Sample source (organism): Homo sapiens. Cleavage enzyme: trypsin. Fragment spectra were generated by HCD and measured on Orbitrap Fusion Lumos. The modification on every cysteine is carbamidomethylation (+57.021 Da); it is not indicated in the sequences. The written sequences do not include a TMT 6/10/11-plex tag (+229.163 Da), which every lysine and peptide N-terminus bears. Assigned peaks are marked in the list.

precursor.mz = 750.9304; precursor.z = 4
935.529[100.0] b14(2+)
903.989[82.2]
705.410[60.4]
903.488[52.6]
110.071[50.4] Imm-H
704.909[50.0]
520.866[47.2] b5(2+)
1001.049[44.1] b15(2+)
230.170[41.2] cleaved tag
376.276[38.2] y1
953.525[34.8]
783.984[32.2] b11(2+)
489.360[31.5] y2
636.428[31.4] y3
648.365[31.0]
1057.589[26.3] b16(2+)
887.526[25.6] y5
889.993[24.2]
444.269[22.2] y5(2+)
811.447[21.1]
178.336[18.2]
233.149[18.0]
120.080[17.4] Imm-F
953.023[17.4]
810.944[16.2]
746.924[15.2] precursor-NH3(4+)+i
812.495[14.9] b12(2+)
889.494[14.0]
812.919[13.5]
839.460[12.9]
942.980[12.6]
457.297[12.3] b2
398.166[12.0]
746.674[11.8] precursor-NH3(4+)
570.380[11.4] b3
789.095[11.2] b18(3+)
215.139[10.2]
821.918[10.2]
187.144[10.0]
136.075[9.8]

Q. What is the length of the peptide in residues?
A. Residues: 21.

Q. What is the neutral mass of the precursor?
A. 2999.692 Da, obtained as 4 × (m/z − 1.00728).

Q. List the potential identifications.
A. NLILKPGGSLDGMDMLHNFLK (confidence 0.99)

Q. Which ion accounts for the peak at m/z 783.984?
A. The signal at m/z 783.984 is annotated b11(2+): the first 11 residues (NLILKPGGSLD), charge 2+.

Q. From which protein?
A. Neurolysin, mitochondrial (NLN, Q9BYT8), residues 667 to 687.

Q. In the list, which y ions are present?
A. y1, y2, y3 and y5.